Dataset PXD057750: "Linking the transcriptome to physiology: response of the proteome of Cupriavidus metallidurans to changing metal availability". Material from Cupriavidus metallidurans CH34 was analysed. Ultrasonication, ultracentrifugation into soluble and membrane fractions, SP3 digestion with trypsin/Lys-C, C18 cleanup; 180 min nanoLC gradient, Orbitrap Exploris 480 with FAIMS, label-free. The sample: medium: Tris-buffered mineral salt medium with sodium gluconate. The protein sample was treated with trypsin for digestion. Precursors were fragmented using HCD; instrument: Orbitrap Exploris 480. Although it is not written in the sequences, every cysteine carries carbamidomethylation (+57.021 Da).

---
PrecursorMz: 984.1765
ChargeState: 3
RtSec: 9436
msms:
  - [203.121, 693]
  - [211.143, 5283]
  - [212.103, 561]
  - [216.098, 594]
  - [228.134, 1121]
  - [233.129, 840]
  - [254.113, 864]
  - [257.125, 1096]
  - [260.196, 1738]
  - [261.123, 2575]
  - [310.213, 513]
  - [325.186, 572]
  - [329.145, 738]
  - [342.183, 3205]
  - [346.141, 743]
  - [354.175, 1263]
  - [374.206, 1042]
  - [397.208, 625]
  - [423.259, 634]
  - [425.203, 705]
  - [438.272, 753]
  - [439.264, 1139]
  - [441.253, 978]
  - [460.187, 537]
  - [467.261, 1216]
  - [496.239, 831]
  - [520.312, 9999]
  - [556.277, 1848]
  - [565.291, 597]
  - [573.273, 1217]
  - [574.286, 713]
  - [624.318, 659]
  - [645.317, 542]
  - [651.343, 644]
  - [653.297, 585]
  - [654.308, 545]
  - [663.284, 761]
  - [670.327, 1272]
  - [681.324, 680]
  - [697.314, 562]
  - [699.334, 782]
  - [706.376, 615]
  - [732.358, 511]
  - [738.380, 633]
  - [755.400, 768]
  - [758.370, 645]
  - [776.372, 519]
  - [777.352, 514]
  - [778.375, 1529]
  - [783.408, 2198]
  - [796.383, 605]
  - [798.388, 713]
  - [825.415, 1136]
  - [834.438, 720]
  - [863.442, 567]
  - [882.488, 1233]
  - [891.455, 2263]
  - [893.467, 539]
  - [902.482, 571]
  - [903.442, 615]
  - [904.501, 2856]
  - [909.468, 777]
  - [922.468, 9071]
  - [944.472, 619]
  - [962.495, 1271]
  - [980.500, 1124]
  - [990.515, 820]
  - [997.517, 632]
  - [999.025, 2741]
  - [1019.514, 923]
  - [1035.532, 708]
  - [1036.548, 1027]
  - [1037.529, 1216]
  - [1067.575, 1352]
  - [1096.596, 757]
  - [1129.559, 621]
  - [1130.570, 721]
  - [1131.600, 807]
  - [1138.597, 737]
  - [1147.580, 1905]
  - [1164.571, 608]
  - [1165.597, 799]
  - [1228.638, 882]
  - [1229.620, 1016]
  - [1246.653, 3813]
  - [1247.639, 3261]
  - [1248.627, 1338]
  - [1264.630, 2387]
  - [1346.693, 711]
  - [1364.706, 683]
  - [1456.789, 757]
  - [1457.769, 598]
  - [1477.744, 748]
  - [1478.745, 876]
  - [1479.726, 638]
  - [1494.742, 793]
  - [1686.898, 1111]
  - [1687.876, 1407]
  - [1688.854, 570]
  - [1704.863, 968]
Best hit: GAGPALN[Ammonia-loss]DVLAGQVPIMVDNLPSSMPYIK
P(correct): 0.70
Measured neutral mass: 2949.508 Da
Ion assignments: 211.143 int. PI | 228.134 int. QV | 233.129 int. PY-CO | 257.125 int. AGQ | 260.196 y2 | 261.123 int. PY | 310.213 int. VPI | 325.186 int. QVP | 329.145 int. VDN | 342.183 int. PIM | 346.141 int. MVD | 354.175 b5 | 374.206 int. PYI | 423.259 y3 | 425.203 int. LN[Ammonia-loss]DV | 438.272 int. QVPI | 439.264 a6 | 441.253 int. VPIM | 460.187 int. MVDN | 467.261 b6 | 520.312 y4 | 556.277 int. PIMVD | 651.343 y5 | 663.284 int. PSSMPY | 670.327 int. PIMVDN | 738.380 y6 | 778.375 b9 | 825.415 y7 | 891.455 b10 | 893.467 y16-H2O^2 | 902.482 y16^2 | 922.468 y8 | 944.472 b11-H2O | 962.495 b11 | 1019.514 b12 | 1129.559 b13-H2O | 1130.570 b13-NH3 | 1131.600 y10-H2O | 1147.580 b13 | 1228.638 b14-H2O | 1229.620 b14-NH3 | 1246.653 b14 | 1264.630 y11 | 1346.693 y12-NH3 | 1456.789 b16 | 1494.742 y13 | 1686.898 b18 | 1687.876 y15-NH3 | 1704.863 y15